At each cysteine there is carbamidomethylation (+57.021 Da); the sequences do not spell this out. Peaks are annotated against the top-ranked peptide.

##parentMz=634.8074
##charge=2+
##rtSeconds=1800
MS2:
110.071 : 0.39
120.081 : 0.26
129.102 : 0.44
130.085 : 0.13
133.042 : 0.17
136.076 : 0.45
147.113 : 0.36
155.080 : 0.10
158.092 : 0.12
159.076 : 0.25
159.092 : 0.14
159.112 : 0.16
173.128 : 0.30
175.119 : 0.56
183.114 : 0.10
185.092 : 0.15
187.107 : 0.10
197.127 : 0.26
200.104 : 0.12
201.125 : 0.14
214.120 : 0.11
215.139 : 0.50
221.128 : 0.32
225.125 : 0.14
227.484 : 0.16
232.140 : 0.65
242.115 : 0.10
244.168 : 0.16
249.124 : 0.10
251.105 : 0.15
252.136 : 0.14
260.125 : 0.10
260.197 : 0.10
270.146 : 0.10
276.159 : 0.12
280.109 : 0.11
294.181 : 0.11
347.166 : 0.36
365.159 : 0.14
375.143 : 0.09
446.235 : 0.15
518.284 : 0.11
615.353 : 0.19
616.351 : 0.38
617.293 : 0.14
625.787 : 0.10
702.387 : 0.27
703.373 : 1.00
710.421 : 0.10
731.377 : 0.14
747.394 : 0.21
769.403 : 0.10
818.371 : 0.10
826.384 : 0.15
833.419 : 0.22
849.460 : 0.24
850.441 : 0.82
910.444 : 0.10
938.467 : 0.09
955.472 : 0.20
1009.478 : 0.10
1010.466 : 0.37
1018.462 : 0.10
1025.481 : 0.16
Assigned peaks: 175.119 [y1+] | 232.140 [y2+] | 615.353 [y6+] | 702.387 [y7+] | 849.460 [y8+] | 1009.478 [y9+] | 159.076 [b2+] | 260.125 [b3+] | 158.092 [y1-NH3+] | 242.115 [b3-H2O+] | 120.081 [Imm-F] | 133.042 [Imm-C(cam)]
Sequence: TGTCFSGLVNGR (secure)
Mods: only the fixed ones
Taxon: Bos taurus
Precursor neutral mass: 1267.600 Da
Order taken from the database: T1-G2, G7-N10

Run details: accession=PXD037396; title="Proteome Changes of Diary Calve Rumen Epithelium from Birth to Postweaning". Species of origin: Bos taurus. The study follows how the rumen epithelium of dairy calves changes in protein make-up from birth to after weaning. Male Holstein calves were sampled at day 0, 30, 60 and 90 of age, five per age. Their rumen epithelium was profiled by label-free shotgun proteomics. The sample: strain: Holstein; material: rumen epithelium. The sample was digested using trypsin. These are HCD spectra acquired on Q Exactive HF.